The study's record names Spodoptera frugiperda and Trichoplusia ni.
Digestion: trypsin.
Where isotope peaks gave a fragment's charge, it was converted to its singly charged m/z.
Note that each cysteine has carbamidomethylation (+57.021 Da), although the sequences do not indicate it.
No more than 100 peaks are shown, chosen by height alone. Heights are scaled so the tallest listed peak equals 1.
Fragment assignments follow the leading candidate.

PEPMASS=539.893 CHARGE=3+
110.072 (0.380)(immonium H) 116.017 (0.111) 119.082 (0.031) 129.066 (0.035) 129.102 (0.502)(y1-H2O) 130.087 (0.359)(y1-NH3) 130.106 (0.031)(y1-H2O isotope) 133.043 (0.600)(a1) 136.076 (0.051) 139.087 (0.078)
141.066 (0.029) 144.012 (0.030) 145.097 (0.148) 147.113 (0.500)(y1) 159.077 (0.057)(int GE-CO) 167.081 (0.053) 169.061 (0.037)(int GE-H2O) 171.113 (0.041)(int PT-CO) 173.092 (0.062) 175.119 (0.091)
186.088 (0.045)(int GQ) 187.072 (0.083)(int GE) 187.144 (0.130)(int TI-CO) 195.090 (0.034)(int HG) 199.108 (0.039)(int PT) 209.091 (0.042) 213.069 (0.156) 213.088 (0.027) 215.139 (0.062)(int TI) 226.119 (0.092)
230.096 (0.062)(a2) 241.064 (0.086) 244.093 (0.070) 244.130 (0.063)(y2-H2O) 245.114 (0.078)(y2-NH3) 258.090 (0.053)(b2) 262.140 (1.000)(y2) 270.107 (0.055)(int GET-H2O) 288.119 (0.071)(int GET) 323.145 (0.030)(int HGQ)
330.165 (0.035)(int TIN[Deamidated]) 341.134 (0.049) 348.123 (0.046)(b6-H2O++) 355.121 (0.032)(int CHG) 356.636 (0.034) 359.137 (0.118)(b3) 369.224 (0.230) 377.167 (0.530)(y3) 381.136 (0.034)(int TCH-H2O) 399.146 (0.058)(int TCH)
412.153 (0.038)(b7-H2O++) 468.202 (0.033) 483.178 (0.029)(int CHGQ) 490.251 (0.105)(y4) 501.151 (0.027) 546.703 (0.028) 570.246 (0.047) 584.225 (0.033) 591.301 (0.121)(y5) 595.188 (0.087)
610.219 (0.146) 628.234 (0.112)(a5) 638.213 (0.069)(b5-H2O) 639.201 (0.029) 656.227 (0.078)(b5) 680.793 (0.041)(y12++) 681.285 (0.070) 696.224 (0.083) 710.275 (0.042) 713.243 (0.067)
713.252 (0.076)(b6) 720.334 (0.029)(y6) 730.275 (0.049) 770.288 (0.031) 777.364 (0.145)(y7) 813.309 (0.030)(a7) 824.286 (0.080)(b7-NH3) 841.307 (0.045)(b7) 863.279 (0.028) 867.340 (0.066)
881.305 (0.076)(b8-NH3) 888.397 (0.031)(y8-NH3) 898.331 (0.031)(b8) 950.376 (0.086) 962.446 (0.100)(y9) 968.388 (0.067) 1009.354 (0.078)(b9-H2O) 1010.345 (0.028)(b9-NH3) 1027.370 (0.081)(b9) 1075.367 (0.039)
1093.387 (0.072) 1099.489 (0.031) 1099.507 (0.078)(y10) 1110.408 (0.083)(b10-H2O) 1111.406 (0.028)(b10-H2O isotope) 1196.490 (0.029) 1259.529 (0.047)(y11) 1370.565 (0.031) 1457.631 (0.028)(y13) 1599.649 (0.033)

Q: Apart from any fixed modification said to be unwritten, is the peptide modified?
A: Yes, report deamidation on N12.

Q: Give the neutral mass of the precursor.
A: 1616.657 Da. Working: subtract the proton mass 1.00728 from the m/z, then multiply by 3.

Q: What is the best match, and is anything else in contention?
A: CPTCHGQGETIN[Deamidated]DK (confidence 0.99)

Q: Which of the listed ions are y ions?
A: y1, y2, y3, y4, y5, y6, y7, y9, y10, y11, y12 and y13.

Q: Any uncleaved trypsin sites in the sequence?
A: No.

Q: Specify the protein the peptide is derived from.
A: DnaJ homolog subfamily A member 2 (SFRICE015690.2, A0A2H1W8L9, Spodoptera frugiperda), residues 181 to 194 (other genes whose proteins hold it: 1).

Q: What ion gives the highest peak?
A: The ion at m/z 262.140 is y2, corresponding to the last 2 residues (DK), charge 1+.